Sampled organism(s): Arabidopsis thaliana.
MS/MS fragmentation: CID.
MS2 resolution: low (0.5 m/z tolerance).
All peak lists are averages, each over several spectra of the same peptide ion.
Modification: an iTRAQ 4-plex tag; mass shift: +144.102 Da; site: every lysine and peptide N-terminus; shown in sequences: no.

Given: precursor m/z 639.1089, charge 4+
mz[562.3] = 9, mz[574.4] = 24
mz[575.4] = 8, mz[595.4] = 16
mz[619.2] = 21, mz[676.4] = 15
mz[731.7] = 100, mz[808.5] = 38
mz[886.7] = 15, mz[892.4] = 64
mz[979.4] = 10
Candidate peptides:
1) YVTSVLPTEGQSLKGDEVAK	60%
Fragment assignments: y8^2 = 574.4, b4 = 595.4, b5-H2O = 676.4, b7-H2O = 886.7